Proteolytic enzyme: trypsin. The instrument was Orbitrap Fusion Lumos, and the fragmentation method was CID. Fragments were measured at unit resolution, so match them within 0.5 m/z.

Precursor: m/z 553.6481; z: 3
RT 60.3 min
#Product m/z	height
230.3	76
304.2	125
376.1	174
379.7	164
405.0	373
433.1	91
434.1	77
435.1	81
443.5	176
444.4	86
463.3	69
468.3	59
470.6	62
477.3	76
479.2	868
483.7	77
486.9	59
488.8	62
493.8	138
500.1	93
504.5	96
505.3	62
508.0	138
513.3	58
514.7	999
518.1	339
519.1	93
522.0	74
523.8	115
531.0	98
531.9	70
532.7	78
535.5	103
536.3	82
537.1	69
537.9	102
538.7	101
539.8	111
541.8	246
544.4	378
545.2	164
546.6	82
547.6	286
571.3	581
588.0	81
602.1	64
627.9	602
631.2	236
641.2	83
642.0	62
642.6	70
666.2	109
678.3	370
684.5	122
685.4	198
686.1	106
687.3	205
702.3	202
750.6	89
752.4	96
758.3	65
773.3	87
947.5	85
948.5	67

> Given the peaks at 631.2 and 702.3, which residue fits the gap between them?
The difference is 71.1, which corresponds to alanine (A), residue mass 71.0.

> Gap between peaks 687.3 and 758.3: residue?
With a residue mass of 71.0, alanine (A) matches the gap of 71.0.

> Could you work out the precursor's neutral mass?
It is 1657.922 Da, since (m/z − 1.00728) × 3 gives that value.

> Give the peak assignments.
- 304.2: y2
- 405.0: y3
- 518.1: y4
- 631.2: y5
- 702.3: y6
- 773.3: y7
- 687.3: b4
- 758.3: b5
- 479.2: b7^2
- 514.7: b8^2
- 571.3: b9^2
- 627.9: b10^2
- 678.3: b11^2
- 500.1: y4-H2O
- 547.6: precursor-H2O^3
- 519.1: y4 M+1

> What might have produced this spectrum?
(+229.16)-QETVAQAALLTER (99%)